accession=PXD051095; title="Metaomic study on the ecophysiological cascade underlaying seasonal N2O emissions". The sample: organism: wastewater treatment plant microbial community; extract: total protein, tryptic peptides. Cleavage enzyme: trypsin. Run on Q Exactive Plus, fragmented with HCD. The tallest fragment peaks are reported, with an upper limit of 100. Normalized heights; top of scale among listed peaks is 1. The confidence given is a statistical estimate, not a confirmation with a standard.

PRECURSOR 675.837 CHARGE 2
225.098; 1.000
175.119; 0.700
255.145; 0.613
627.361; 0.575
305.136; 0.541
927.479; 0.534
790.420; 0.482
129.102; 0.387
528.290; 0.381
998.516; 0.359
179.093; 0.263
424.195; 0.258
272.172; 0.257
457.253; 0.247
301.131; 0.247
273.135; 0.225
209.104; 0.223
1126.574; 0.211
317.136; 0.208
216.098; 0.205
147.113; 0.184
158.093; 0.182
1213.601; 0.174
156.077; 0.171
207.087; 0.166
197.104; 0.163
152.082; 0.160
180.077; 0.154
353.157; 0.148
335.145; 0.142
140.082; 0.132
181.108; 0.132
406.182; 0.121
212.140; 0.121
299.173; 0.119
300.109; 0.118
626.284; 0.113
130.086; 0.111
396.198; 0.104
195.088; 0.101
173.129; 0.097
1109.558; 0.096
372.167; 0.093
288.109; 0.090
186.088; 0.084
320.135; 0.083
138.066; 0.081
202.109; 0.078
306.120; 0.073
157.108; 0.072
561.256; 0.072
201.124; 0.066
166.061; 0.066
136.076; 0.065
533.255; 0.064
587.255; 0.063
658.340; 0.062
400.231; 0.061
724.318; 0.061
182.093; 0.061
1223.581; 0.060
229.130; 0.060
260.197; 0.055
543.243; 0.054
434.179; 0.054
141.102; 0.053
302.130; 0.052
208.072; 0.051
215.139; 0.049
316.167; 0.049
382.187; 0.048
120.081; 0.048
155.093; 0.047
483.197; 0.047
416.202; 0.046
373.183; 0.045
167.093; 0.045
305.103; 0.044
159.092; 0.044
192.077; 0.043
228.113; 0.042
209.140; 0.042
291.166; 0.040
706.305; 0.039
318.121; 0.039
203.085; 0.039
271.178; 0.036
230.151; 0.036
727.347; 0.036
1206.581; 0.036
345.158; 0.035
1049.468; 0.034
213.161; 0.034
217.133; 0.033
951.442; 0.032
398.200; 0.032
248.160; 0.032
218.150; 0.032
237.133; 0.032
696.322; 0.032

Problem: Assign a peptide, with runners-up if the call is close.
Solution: HSQAHYVAGGAPR, secure

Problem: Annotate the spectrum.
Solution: 175.119 y1, 272.172 y2, 400.231 y4, 457.253 y5, 528.290 y6, 627.361 y7, 790.420 y8, 927.479 y9, 998.516 y10, 1126.574 y11, 1213.601 y12, 225.098 b2, 353.157 b3, 424.195 b4, 561.256 b5, 724.318 b6, 951.442 b9, 157.108 y1-18, 158.093 y1-17, 255.145 y2-17, 1109.558 y11-17, 207.087 b2-18, 335.145 b3-18, 406.182 b4-18, 543.243 b5-18, 706.305 b6-18, 197.104 a2, 396.198 a4, 533.255 a5, 696.322 a6, 181.108 internal AH-28, 186.088 internal AGG, 209.104 internal AH, 216.098 internal SQ, 273.135 internal HY-28, 301.131 internal HY, 372.167 internal AHY, 136.076 imm. Y

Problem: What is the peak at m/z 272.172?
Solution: What appears at m/z 272.172 is y2, namely the last 2 residues (PR), charge 1+.

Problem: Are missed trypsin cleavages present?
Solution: Zero missed sites.